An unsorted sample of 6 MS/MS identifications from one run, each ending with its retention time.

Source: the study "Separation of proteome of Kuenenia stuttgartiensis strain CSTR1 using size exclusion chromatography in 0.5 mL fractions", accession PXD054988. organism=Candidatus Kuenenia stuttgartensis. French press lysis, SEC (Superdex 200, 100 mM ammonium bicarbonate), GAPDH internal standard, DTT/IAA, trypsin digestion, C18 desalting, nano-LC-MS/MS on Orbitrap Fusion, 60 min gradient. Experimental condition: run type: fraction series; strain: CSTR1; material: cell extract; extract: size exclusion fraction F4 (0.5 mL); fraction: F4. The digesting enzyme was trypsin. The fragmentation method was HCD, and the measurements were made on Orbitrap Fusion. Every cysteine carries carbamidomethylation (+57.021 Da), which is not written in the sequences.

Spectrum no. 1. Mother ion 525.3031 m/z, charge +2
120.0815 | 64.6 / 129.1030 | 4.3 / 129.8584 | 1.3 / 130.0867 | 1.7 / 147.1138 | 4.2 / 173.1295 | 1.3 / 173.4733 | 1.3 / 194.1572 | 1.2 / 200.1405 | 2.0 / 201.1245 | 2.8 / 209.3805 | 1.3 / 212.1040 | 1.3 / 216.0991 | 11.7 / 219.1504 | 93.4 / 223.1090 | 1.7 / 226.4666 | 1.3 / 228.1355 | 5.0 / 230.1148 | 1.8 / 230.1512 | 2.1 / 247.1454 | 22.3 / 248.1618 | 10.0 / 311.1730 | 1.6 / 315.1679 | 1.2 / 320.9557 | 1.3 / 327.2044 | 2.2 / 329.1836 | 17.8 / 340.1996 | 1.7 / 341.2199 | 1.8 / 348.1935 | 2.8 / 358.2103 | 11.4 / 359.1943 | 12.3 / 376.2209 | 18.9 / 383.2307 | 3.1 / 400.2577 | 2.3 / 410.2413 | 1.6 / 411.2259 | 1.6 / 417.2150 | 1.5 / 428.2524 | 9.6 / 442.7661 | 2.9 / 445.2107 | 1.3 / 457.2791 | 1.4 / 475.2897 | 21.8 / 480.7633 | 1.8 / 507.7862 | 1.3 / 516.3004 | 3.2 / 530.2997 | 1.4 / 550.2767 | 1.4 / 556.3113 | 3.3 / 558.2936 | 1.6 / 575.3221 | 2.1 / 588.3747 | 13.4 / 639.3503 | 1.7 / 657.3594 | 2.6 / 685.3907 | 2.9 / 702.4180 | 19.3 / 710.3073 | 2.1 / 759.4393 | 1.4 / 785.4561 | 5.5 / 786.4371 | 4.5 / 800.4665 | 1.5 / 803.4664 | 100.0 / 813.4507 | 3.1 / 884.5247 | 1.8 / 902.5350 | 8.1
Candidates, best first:
1. FVTNLVQTK (99%)
Fragment annotation:
* 803.4664 = y(7)
* 219.1504 = a(2)
* 120.0815 = immonium F
* 247.1454 = b(2)
* 475.2897 = y(4)
* 702.4180 = y(6)
* 376.2209 = y(3)
* 329.1836 = TNL internal
* 588.3747 = y(5)
* 359.1943 = y(3)-17
* 216.0991 = TN internal
* 358.2103 = y(3)-18
* 248.1618 = y(2)
* 428.2524 = VTNL internal
* 902.5350 = y(8)
* 785.4561 = y(7)-18
* 228.1355 = NL internal
* 786.4371 = y(7)-17
* 129.1030 = y(1)-18
* 147.1138 = y(1)
* 516.3004 = precursor-18^2
* 442.7661 = y(8)-18^2
* 685.3907 = y(6)-17
* 201.1245 = VT internal
* 348.1935 = b(3)
* 657.3594 = b(6)-17
* 327.2044 = NLV internal
* 230.1512 = y(2)-18
* 575.3221 = b(5)
* 200.1405 = NL-28 internal
* 341.2199 = LVQ internal
* 884.5247 = y(8)-18
* 230.1148 = QT internal
* 130.0867 = y(1)-17
* 311.1730 = TNL-18 internal
* 558.2936 = b(5)-17
* 457.2791 = y(4)-18
* 173.1295 = VT-28 internal
* 212.1040 = QT-18 internal
* 445.2107 = b(4)-17
* 315.1679 = VTN internal
tR = 20.6 min

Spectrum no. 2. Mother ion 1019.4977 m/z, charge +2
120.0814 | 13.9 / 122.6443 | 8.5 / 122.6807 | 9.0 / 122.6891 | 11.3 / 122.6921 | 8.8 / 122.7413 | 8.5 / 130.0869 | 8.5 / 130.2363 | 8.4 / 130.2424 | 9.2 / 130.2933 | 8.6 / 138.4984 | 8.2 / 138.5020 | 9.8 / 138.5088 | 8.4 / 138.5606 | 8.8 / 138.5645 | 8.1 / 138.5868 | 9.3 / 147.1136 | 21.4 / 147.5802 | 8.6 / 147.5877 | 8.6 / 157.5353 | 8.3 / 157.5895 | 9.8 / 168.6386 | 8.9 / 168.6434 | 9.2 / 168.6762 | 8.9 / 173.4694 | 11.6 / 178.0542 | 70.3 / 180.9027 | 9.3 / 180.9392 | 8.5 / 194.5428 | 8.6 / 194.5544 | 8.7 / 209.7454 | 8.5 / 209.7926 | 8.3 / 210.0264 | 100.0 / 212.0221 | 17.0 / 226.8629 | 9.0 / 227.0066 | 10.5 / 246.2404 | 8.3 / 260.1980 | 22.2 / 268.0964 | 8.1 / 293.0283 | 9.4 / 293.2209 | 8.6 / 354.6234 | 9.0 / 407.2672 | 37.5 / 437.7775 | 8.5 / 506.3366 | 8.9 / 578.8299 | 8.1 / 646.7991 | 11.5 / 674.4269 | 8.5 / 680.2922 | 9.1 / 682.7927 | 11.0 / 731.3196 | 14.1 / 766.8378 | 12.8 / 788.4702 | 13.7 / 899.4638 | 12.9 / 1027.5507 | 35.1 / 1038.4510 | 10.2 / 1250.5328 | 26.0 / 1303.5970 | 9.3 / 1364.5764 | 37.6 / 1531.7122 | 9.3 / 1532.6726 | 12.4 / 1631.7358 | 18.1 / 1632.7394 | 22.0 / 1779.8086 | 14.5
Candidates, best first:
1. (-17.03)-QEPVNESDRPDNPAVFIK (99%)
Fragment annotation:
* 1364.5764 = b(12)
* 407.2672 = y(3)
* 1250.5328 = b(11)
* 260.1980 = y(2)
* 1632.7394 = b(15) isotope
* 147.1136 = y(1)
* 1631.7358 = b(15)
* 731.3196 = b(13)^2
* 120.0814 = immonium F
* 788.4702 = y(7)
* 899.4638 = y(16)^2
* 766.8378 = b(14)^2
* 1532.6726 = b(14)
* 682.7927 = b(12)^2
* 1038.4510 = b(9)
* 680.2922 = b(6)
* 506.3366 = y(4)
* 130.0869 = y(1)-17
* 674.4269 = y(6)
* 578.8299 = y(10)^2
tR = 24.8 min

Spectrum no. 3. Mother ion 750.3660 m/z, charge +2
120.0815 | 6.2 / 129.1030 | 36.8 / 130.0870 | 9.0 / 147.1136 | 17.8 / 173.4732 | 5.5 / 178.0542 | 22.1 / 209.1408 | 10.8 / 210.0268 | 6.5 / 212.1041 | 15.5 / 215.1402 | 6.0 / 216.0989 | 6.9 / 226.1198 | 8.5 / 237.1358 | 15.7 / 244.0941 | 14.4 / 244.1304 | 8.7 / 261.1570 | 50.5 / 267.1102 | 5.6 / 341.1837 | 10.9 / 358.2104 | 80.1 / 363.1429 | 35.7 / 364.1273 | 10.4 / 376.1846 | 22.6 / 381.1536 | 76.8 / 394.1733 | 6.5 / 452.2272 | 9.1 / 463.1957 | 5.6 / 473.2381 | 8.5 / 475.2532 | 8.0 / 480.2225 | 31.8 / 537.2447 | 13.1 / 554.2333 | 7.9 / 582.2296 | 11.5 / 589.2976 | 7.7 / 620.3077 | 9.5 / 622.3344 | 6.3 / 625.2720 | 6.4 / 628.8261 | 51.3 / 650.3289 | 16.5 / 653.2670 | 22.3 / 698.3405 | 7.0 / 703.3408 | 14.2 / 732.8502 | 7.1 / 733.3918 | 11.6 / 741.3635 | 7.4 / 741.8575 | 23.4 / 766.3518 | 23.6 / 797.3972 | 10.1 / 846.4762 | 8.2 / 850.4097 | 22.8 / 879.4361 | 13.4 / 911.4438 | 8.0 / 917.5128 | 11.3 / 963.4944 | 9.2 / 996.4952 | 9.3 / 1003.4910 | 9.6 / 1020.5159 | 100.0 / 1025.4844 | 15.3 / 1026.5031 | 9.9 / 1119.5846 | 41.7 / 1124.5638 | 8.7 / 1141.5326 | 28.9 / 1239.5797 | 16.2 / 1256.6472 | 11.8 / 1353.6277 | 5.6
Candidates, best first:
1. NEHVGLFNNVDNK (99%)
Fragment annotation:
* 1020.5159 = y(9)
* 381.1536 = b(3)
* 628.8261 = y(11)^2
* 261.1570 = y(2)
* 1119.5846 = y(10)
* 129.1030 = y(1)-18
* 363.1429 = b(3)-18
* 480.2225 = b(4)
* 741.8575 = precursor-17^2
* 850.4097 = y(7)
* 376.1846 = y(3)
* 147.1136 = y(1)
* 650.3289 = b(6)
* 1239.5797 = b(11)
* 237.1358 = HV internal
* 1025.4844 = b(9)
* 244.0941 = b(2)
* 703.3408 = y(6)
* 537.2447 = b(5)
* 1256.6472 = y(11)
* 209.1408 = HV-28 internal
* 364.1273 = b(3)-17
* 797.3972 = b(7)
* 1003.4910 = y(9)-17
* 620.3077 = y(11)-17^2
* 963.4944 = y(8)
* 452.2272 = a(4)
* 130.0870 = y(1)-17
* 244.1304 = y(2)-17
* 1124.5638 = b(10)
* 911.4438 = b(8)
* 475.2532 = y(4)
* 589.2976 = y(5)
* 741.3635 = precursor-18^2
* 216.0989 = a(2)
* 622.3344 = a(6)
* 120.0815 = immonium F
* 267.1102 = EH internal
* 1353.6277 = b(12)
* 463.1957 = b(4)-17
tR = 20.9 min

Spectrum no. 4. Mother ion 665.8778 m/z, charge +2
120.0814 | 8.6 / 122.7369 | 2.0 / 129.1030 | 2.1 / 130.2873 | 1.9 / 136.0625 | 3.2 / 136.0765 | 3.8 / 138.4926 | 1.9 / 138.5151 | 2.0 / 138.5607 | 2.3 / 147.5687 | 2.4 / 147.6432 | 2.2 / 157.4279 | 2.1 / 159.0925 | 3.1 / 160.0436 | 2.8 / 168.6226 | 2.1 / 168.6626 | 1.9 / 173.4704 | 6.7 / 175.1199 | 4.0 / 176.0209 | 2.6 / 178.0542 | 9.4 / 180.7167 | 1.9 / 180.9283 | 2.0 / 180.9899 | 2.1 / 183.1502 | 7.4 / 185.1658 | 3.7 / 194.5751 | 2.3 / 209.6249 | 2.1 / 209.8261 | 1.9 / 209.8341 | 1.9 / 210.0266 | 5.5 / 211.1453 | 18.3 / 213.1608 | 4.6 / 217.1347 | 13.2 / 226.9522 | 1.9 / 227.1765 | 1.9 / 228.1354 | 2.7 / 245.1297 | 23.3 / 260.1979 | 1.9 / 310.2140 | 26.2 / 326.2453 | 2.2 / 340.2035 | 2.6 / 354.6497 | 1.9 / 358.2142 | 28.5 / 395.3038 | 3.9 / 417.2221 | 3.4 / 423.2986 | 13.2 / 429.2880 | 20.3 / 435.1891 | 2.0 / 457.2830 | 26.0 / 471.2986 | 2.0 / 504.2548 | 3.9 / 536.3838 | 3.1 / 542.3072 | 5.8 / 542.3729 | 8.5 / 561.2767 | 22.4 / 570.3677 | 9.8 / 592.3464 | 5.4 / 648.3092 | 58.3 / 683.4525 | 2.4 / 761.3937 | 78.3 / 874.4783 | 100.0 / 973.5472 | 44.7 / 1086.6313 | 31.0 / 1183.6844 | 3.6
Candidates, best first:
1. FPLVIISGSGGGAR (99%)
Fragment annotation:
* 874.4783 = y(10)
* 761.3937 = y(9)
* 648.3092 = y(8)
* 973.5472 = y(11)
* 1086.6313 = y(12)
* 358.2142 = b(3)
* 310.2140 = PLV internal
* 457.2830 = b(4)
* 245.1297 = b(2)
* 561.2767 = y(7)
* 429.2880 = a(4)
* 211.1453 = PL internal
* 423.2986 = PLVI internal
* 217.1347 = a(2)
* 570.3677 = b(5)
* 120.0814 = immonium F
* 542.3729 = a(5)
* 183.1502 = PL-28 internal
* 592.3464 = y(13)^2
* 213.1608 = LV internal
* 175.1199 = y(1)
* 504.2548 = y(6)
* 185.1658 = LV-28 internal
* 1183.6844 = y(13)
* 417.2221 = y(5)
* 536.3838 = PLVII internal
* 340.2035 = b(3)-18
* 683.4525 = b(6)
* 326.2453 = LVI internal
* 227.1765 = II internal
tR = 27.7 min

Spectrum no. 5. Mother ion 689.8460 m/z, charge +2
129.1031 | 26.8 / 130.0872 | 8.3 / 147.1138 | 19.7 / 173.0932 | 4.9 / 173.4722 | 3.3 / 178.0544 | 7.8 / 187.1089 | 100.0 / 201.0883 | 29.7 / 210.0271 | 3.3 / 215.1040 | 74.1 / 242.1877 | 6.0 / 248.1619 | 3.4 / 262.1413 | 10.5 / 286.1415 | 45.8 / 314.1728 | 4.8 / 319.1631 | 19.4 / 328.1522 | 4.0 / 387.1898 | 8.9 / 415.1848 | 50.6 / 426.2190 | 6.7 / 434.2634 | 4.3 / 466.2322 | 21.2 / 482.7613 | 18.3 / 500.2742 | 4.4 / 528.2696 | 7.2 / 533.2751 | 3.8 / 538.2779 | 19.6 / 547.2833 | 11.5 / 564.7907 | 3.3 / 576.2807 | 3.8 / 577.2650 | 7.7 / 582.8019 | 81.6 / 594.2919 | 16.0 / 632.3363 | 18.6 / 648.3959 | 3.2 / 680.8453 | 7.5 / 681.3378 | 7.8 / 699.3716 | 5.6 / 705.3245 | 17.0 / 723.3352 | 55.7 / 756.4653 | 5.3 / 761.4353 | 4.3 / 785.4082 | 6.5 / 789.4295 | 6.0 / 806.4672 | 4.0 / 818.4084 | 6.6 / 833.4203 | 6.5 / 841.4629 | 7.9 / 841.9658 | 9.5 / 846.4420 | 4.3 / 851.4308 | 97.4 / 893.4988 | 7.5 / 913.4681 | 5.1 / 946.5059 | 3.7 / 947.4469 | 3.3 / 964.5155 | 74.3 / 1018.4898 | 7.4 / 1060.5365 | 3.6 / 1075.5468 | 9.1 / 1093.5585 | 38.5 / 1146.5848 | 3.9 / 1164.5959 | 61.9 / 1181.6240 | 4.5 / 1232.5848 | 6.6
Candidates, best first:
1. DVAEIKEQFGDK (99%)
Fragment annotation:
* 187.1089 = a(2)
* 851.4308 = y(7)
* 582.8019 = y(10)^2
* 964.5155 = y(8)
* 215.1040 = b(2)
* 1164.5959 = y(10)
* 723.3352 = y(6)
* 415.1848 = b(4)
* 286.1415 = b(3)
* 1093.5585 = y(9)
* 201.0883 = AE internal
* 129.1031 = y(1)-18
* 466.2322 = y(4)
* 147.1138 = y(1)
* 538.2779 = y(9)-18^2
* 319.1631 = y(3)
* 632.3363 = y(11)^2
* 482.7613 = y(8)^2
* 705.3245 = y(6)-18
* 594.2919 = y(5)
* 547.2833 = y(9)^2
* 262.1413 = y(2)
* 1075.5468 = y(9)-18
* 130.0872 = y(1)-17
* 681.3378 = precursor-17^2
* 577.2650 = y(5)-17
* 680.8453 = precursor-18^2
* 528.2696 = b(5)
* 426.2190 = y(7)^2
* 1232.5848 = b(11)
* 785.4082 = b(7)
* 833.4203 = y(7)-18
* 242.1877 = IK internal
* 913.4681 = b(8)
* 173.0932 = AE-28 internal
* 314.1728 = AEI internal
* 500.2742 = a(5)
* 1146.5848 = y(10)-18
* 533.2751 = KEQF internal
* 576.2807 = y(5)-18
* 946.5059 = y(8)-18
* 1060.5365 = b(9)
Looks chimeric with: EVTGVSGTTLSVTK (2+), giving y(2) 248.1619, b(4) 387.1898, y(4) 434.2634, y(6) 648.3959, y(8) 806.4672, y(9) 893.4988
tR = 20.3 min

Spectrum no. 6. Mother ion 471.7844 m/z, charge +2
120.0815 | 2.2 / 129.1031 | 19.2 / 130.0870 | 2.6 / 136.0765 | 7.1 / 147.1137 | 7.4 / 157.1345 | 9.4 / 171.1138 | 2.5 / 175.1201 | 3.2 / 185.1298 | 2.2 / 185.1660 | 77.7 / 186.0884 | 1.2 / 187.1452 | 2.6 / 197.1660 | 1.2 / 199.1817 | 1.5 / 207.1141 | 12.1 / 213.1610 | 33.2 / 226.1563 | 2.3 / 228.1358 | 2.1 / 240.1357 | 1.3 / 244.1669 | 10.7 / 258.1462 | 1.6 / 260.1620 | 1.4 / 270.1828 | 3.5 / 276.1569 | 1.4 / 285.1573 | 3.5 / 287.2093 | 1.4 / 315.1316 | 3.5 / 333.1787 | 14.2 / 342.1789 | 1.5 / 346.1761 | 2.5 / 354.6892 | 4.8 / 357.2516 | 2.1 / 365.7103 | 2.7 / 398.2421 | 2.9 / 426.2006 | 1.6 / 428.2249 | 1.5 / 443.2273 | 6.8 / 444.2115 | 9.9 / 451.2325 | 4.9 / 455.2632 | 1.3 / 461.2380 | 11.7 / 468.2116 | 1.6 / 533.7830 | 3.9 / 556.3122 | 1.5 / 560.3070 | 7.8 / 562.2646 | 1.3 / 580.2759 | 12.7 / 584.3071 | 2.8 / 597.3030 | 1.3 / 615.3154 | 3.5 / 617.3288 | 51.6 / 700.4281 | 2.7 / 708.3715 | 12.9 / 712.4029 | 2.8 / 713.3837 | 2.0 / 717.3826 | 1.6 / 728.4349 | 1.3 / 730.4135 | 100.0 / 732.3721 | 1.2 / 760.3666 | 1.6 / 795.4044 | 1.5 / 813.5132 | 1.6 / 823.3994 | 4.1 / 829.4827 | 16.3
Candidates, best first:
1. IVIGVQGEK (99%)
Fragment annotation:
* 730.4135 = y(7)
* 185.1660 = a(2)
* 617.3288 = y(6)
* 213.1610 = b(2)
* 129.1031 = y(1)-18
* 829.4827 = y(8)
* 333.1787 = y(3)
* 461.2380 = y(4)
* 444.2115 = y(4)-17
* 560.3070 = y(5)
* 147.1137 = y(1)
* 443.2273 = y(4)-18
* 315.1316 = QGE internal
* 285.1573 = GVQ internal
* 270.1828 = VIG internal
* 398.2421 = IGVQ internal
* 712.4029 = y(7)-18
* 365.7103 = y(7)^2
* 130.0870 = y(1)-17
* 171.1138 = IG internal
* 228.1358 = VQ internal
* 713.3837 = y(7)-17
* 258.1462 = y(2)-18
* 342.1789 = GVQG internal
* 276.1569 = y(2)
* 186.0884 = QG internal
tR = 18.1 min